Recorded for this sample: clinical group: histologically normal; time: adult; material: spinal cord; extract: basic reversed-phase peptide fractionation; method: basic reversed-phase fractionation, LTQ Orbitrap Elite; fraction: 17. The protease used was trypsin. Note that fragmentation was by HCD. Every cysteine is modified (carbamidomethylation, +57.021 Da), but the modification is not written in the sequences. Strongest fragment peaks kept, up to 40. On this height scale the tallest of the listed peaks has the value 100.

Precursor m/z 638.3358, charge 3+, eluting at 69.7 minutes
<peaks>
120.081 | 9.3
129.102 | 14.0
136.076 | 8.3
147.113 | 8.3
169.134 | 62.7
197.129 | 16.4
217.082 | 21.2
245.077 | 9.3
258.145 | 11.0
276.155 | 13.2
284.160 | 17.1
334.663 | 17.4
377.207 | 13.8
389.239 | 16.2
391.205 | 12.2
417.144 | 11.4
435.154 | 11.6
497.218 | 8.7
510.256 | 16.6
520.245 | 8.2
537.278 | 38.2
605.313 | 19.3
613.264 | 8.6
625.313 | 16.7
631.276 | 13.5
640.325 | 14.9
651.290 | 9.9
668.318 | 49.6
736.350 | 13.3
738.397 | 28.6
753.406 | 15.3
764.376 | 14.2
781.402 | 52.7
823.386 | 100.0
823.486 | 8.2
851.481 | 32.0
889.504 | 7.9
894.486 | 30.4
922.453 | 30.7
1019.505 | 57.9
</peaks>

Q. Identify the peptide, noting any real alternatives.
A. [+43.0058]-LKDHMLIPVSMSELEK
Match confidence: 0.99
Alternatives: n/a

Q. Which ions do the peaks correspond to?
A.
147.113 → y1
276.155 → y2
389.239 → y3
605.313 → y5
736.350 → y6
823.386 → y7
922.453 → y8
1019.505 → y9
510.256 → y9^2+
537.278 → b4
668.318 → b5
334.663 → b5^2+
781.402 → b6
391.205 → b6^2+
894.486 → b7
258.145 → y2-H2O
651.290 → b5-NH3
764.376 → b6-NH3
129.102 → a1
640.325 → a5
753.406 → a6
169.134 → internal-PV-CO
197.129 → internal-PV
217.082 → internal-SE
284.160 → internal-PVS
435.154 → internal-SMSE
497.218 → internal-DHML
631.276 → internal-PVSMSE

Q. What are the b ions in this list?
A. b4, b5, b6 and b7.